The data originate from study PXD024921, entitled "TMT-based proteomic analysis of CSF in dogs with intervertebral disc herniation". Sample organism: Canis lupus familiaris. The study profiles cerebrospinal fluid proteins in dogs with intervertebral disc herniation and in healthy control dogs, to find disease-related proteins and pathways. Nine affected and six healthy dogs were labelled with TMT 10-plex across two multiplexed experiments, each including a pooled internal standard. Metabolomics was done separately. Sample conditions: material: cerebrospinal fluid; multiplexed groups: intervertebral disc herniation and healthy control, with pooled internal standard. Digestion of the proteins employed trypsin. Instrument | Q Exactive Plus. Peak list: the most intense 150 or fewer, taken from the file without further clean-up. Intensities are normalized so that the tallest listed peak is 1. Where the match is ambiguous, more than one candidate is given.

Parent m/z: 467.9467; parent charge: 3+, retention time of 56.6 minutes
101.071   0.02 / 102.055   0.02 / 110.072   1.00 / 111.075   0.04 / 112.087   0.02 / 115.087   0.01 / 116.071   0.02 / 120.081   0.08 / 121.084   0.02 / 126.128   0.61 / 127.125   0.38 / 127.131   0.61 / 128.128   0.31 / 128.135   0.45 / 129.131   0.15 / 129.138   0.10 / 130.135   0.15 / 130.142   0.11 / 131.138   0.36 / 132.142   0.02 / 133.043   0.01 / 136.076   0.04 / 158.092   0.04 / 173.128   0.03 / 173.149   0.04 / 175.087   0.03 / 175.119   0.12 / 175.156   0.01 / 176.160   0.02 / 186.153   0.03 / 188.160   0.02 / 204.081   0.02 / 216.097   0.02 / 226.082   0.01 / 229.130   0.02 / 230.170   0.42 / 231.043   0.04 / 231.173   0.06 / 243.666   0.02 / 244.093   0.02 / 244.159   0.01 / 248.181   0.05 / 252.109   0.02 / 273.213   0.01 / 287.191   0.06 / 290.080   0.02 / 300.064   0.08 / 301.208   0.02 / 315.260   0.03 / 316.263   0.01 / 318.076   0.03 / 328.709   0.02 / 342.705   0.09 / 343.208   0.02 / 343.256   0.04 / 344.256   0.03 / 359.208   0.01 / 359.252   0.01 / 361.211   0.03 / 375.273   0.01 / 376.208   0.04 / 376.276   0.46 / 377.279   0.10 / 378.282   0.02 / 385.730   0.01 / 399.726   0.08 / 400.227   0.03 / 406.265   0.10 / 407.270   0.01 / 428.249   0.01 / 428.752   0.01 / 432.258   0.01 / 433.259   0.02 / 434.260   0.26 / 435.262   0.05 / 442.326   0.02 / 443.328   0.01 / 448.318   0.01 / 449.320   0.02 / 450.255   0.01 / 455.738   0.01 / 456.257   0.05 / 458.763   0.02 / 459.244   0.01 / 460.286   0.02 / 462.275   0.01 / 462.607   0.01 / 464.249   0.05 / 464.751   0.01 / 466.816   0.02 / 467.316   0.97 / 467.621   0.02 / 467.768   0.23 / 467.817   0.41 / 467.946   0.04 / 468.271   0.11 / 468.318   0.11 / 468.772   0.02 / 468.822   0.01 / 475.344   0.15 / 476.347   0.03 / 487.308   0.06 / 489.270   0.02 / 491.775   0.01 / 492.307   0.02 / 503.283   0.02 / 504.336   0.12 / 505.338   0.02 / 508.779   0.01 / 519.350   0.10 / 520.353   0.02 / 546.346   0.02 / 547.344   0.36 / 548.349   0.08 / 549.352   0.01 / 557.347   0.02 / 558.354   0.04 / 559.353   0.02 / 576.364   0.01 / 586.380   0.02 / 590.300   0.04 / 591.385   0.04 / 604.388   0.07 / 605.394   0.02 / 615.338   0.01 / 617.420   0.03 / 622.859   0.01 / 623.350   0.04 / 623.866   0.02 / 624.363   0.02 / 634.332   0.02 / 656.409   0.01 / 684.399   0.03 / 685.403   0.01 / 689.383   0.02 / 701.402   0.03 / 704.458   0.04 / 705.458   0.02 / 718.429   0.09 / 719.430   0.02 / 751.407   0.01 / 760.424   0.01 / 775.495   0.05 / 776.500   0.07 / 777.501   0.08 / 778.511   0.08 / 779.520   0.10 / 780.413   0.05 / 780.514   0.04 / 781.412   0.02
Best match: [+229.1629]-GFLHNEVK[+229.1629]
Assignment confidence: 99%
Also possible: none found
Monoisotopic mass: 1400.8182 Da
Identified fragments:
  376.276 y1
  475.344 y2
  604.388 y3
  718.429 y4
  428.249 y5++
  287.191 b1
  434.260 b2
  547.344 b3
  684.399 b4
  342.705 b4++
  399.726 b5++
  464.249 b6++
  359.252 y1-NH3
  586.380 y3-H2O
  701.402 y4-NH3
  455.738 b6-NH3++
  406.265 a2
  519.350 a3
  656.409 a4
  462.275 p-NH3+++
  467.946 p+++
  216.097 int. NE-CO
  226.082 int. NE-H2O
  244.093 int. NE
  252.109 int. HN
  102.055 Imm-E
  110.072 Imm-H
  120.081 Imm-F
  230.170 whole tag
  126.128 reporter ion
  127.125 reporter ion
  127.131 reporter ion
  128.128 reporter ion
  128.135 reporter ion
  129.131 reporter ion
  129.138 reporter ion
  130.135 reporter ion
  130.142 reporter ion
  131.138 reporter ion
  111.075 Imm-H isotope
  121.084 Imm-F isotope
  132.142 reporter ion isotope
  231.173 whole tag isotope
  343.208 b4++ isotope
  377.279 y1 isotope
  378.282 y1 2nd isotope
  400.227 b5++ isotope
  407.270 a2 isotope
  428.752 y5++ isotope
  435.262 b2 isotope
  462.607 p-NH3+++ isotope
  464.751 b6++ isotope
  476.347 y2 isotope
  520.353 a3 isotope
  548.349 b3 isotope
  549.352 b3 2nd isotope
  605.394 y3 isotope
  685.403 b4 isotope
  719.430 y4 isotope